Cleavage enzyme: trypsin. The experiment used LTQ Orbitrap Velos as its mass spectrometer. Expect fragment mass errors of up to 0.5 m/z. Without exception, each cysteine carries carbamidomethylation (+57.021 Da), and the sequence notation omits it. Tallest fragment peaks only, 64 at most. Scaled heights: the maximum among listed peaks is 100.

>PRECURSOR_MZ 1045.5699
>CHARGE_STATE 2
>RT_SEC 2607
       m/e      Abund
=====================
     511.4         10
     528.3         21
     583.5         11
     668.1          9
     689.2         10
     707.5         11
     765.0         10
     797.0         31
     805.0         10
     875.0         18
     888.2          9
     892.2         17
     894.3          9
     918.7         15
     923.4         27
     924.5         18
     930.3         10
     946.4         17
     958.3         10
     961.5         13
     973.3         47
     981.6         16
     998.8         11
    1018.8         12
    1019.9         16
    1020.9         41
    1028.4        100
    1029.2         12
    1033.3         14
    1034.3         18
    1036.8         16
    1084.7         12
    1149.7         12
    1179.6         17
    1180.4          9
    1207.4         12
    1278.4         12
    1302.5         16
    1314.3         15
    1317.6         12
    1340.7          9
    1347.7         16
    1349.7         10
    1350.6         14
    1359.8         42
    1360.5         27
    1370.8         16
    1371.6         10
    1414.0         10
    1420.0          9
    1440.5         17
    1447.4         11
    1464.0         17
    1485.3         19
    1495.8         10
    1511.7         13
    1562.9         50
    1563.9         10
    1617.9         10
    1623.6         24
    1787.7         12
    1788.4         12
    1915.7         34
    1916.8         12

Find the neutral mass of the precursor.
Neutral mass = 2 × (m/z − 1.00728) = 2089.125 Da.

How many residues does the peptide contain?
18 amino acid residues.

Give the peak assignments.
923.4,y7
1179.6,y9
1349.7,y11
1562.9,y13
981.6,y17++
528.3,b5
1511.7,b14
1915.7,b17
1149.7,b11-H2O
894.3,b9-NH3 or b16++
1036.8,precursor-H2O++
924.5,y7 isotope
1563.9,y13 isotope
1916.8,b17 isotope

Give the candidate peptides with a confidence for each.
KAVNDVNGLKQCLAEFKR
Posterior probability: 99%

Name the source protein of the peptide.
Probable rRNA-processing protein EBP2 (EBNA1BP2, Q99848), residues 45 to 62.

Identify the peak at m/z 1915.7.
The ion b17 gives the peak at m/z 1915.7; it corresponds to the first 17 residues (KAVNDVNGLKQCLAEFK), charge 1+.

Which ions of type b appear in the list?
b5, b14 and b17.

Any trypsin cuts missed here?
3 in total, after K1, K10 and K17.